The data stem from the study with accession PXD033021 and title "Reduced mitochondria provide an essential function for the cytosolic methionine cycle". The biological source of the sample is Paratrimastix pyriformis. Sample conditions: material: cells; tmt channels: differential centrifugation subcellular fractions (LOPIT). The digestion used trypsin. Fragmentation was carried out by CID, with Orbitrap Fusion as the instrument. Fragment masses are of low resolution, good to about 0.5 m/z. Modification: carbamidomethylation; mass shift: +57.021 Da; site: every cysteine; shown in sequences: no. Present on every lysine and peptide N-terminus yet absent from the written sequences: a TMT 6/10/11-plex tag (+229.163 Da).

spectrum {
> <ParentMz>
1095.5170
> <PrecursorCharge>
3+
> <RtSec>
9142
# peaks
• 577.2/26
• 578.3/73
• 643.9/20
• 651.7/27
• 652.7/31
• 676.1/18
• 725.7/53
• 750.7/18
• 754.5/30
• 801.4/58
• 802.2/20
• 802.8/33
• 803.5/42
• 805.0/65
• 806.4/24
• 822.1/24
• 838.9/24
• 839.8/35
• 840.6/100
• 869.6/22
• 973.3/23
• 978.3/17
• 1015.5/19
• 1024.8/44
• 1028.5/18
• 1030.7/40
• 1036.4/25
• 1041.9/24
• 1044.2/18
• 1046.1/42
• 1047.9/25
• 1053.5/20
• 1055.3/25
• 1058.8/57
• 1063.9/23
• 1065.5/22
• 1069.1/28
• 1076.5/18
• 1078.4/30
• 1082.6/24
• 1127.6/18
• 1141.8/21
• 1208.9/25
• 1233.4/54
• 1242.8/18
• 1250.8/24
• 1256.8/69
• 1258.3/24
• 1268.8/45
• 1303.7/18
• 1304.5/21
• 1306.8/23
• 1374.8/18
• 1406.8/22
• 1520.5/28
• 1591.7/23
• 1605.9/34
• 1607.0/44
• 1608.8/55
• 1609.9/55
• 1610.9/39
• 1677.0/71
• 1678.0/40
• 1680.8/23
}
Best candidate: LCALNPEAGFFGVAPGTSNESN[Deamidated]GNAMAAMR
Certainty: long shot
Lower-ranked matches: LCALNPEAGFFGVAPGTSNESNGN[Deamidated]AMAAMR (long shot); LCALNPEAGFFGVAPGTSN[Deamidated]ESNGNAMAAMR (long shot)
Measured neutral mass: 3283.529 Da
Fragment annotation for the leading candidate:
801.4 b5+
803.5 y8-H2O+ or b13++
805.0 y16++
840.6 y17++
1065.5 y21++
1242.8 y25++
1591.7 y16-NH3+
1605.9 b13+
1608.8 y16+
1609.9 y16+ iso1
1677.0 b14+
1678.0 b14+ iso1